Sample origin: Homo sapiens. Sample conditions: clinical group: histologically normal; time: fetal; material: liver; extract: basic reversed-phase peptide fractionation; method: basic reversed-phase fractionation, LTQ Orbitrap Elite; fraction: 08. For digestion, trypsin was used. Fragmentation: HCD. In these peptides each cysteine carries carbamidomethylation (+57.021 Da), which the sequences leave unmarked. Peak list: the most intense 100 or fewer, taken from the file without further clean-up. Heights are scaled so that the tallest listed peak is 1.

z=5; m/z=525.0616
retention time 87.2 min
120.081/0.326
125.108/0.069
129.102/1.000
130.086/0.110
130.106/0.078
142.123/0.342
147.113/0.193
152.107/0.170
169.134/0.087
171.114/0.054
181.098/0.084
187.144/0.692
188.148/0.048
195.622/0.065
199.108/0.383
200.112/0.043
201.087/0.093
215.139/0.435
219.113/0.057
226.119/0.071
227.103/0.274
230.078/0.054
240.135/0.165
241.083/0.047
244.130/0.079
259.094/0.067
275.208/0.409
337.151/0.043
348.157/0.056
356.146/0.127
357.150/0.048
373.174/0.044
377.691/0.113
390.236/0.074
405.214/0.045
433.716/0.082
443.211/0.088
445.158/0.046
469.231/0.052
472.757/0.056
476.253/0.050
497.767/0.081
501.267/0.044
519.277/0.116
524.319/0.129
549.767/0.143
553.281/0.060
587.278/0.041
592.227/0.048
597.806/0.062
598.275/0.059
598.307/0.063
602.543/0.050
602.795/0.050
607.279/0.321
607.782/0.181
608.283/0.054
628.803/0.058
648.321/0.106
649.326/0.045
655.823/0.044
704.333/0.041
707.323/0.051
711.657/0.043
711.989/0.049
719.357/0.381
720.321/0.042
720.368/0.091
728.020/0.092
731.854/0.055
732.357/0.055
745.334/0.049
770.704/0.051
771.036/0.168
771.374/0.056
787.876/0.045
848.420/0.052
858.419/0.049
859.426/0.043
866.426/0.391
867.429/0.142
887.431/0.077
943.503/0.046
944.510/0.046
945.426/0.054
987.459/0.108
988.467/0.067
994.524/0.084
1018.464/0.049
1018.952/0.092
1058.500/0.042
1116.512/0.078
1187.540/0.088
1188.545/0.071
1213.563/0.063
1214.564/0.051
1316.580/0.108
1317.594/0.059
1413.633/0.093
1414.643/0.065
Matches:
  LTPEEIERMVNDAEKFAEEDKK - 0.99
Elemental formula: C112H181N29O41S
Calculated mass: 2620.2690 Da
Bond coverage: 11 of 21
From protein: Endoplasmic reticulum chaperone BiP (HSPA5, P11021)
Protein positions: 533-554
Protein's organism: Homo sapiens
Order taken from the database: L1-T2, E4-D12, A13-E14
Annotated peaks: [(129.102, "y1-H2O"), (187.144, "a2"), (215.139, "b2"), (275.208, "y2"), (866.426, "y7"), (719.357, "y6"), (120.081, "immonium F"), (147.113, "y1"), (867.429, "y7 iso1"), (356.146, "int. PEE"), (519.277, "y4"), (130.086, "y1-NH3"), (648.321, "y5"), (994.524, "y8"), (433.716, "y7++"), (497.767, "y8++"), (130.106, "y1-H2O iso1"), (390.236, "y3"), (195.622, "y3++"), (598.307, "y10++ iso1"), (597.806, "y10++"), (553.281, "y9-H2O++"), (598.275, "int. PEEIE"), (348.157, "int. FAE"), (469.231, "int. PEEI"), (848.420, "y7-H2O"), (770.704, "y19+++"), (476.253, "int. AEKF"), (188.148, "a2 iso1"), (357.150, "int. PEE iso1"), (445.158, "int. AEED"), (649.326, "y5 iso1"), (405.214, "int. EKF"), (373.174, "int. EDK"), (501.267, "y4-H2O")]